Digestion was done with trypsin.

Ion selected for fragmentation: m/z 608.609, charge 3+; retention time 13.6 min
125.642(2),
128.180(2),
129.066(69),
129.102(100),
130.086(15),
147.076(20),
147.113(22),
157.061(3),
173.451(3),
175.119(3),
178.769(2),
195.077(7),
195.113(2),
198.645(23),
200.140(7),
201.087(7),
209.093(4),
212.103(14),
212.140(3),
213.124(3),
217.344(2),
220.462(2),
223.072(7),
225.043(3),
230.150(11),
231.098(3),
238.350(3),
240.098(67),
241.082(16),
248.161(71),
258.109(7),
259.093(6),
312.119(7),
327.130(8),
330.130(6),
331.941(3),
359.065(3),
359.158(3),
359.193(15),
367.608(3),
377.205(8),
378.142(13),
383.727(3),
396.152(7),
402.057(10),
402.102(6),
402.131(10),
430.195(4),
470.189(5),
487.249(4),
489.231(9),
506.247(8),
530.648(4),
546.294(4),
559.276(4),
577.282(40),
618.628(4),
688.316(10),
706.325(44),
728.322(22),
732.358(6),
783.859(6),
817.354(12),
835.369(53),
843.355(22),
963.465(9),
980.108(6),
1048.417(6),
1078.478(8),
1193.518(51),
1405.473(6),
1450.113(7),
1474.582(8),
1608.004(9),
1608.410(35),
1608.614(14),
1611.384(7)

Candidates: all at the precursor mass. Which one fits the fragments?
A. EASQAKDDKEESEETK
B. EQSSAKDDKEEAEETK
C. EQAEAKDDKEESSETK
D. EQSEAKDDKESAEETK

B. Tally of matched b and y ions: 5 for A, 11 for B, 5 for C and 7 for D.

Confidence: 99%
Identified fragments: 129.102: y1-H2O | 248.161: y2 | 240.098: b2-H2O | 835.369: y7 | 1193.518: y10 | 706.325: y6 | 577.282: y5 | 728.322: b7-H2O | 843.355: b8-H2O | 147.113: y1 | 241.082: b2-NH3 | 359.193: y3-H2O | 130.086: y1-NH3 | 817.354: y7-H2O | 230.150: y2-H2O | 688.316: y6-H2O | 963.465: y8 | 506.247: y4 | 377.205: y3 | 327.130: b3-H2O | 201.087: int. EA | 258.109: b2 | 312.119: int. EEA-H2O | 200.140: int. AK | 259.093: int. EE | 330.130: int. EEA | 783.859: y14++ | 559.276: y5-H2O | 430.195: int. AKDD | 487.249: int. KDDK | 359.158: int. KDD | 231.098: int. ET